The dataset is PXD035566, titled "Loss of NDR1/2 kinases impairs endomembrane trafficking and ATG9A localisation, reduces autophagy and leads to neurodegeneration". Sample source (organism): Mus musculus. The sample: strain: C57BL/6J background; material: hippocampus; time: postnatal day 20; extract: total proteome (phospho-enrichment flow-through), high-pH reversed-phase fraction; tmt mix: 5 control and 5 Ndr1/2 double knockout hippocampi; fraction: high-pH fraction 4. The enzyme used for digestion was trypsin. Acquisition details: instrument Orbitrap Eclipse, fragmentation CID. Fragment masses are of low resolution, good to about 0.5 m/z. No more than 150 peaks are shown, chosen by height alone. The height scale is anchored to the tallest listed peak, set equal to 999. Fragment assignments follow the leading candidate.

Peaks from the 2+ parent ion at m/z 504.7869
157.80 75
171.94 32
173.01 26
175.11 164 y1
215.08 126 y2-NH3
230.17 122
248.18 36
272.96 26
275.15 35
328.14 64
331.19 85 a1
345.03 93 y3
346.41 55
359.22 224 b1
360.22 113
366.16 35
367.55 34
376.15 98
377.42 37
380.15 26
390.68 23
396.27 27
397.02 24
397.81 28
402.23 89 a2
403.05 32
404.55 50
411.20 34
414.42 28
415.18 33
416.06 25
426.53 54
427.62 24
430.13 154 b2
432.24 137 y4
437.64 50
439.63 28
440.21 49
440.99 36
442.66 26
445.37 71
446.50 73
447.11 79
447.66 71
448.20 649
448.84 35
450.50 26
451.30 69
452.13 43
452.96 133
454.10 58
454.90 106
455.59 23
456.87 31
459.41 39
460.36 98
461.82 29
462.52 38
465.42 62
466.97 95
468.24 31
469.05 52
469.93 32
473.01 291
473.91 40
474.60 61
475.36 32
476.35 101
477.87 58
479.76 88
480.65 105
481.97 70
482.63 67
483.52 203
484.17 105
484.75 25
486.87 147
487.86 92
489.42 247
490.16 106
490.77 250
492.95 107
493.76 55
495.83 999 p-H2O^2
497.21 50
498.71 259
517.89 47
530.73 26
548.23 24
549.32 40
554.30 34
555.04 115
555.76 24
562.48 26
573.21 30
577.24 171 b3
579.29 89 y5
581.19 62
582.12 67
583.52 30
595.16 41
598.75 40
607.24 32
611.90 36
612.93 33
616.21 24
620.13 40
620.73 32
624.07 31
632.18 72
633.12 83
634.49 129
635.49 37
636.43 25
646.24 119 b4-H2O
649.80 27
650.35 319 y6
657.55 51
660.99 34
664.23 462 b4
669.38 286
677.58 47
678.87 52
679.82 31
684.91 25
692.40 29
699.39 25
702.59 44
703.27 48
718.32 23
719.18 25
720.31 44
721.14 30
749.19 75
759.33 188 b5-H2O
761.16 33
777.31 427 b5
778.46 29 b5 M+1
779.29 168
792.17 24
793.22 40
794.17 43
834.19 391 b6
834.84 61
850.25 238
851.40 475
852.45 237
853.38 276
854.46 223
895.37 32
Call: (tmt)-EAFSIGR
Confidence: 99%
Modifications: a TMT 6/10/11-plex tag on the N-terminus; Formula: C42[13C]4H74N11[15N]O13; Backbone bonds with an ion: 6 of 6; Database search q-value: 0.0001; From protein: Protocadherin-8 (Pcdh8, Q7TSK3); Protein positions: 660-666